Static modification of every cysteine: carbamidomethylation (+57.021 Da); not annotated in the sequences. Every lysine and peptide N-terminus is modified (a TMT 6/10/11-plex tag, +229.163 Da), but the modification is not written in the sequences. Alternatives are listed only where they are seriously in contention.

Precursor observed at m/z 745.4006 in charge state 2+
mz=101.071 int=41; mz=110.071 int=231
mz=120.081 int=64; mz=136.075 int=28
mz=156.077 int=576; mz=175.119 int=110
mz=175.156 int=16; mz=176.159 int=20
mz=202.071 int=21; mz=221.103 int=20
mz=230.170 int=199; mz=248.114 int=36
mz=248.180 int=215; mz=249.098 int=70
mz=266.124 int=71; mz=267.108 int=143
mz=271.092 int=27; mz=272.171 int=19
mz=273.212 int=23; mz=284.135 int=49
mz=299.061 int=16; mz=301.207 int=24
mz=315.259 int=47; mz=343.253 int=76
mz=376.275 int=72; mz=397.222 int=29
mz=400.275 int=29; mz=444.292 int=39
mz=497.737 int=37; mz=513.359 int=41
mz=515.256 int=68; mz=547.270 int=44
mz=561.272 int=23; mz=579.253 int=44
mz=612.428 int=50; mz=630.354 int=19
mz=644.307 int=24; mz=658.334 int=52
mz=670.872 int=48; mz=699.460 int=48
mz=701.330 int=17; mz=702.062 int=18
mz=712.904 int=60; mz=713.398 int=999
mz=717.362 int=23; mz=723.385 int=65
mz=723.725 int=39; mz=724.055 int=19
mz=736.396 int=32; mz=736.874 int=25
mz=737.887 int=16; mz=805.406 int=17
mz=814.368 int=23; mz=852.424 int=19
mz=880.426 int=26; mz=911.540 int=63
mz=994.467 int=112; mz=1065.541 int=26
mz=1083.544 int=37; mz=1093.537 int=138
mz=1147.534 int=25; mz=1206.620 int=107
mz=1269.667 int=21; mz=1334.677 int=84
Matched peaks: 175.119 = y1, 579.253 = y4, 1147.534 = y10, 343.253 = b1, 400.275 = b2, 513.359 = b3, 612.428 = b4, 699.460 = b5, 911.540 = b7, 515.256 = y4-CH4SO, 814.368 = y7-CH4SO, 1083.544 = y10-CH4SO, 315.259 = a1, 713.398 = parent-CH4SO^2, 736.396 = parent-H2O^2, 101.071 = immonium Q, 230.170 = tag ion
Possible identities: {"IGLVSPDM[+15.9949]QER": "90%"}
Mods: oxidation on M8; Molecular formula: C60[13C]4H109N16[15N]O21S; Error: +3.8 ppm; Order taken from the database: P6-D7, M8-E10

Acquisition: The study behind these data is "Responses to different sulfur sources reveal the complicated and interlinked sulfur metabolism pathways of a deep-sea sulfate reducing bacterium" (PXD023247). Derived from Oceanidesulfovibrio marinus. Conditions of this sample: run type: fraction series; strain: CS1; material: cells. The proteins had been digested by trypsin. Measured on Q Exactive Plus (HCD).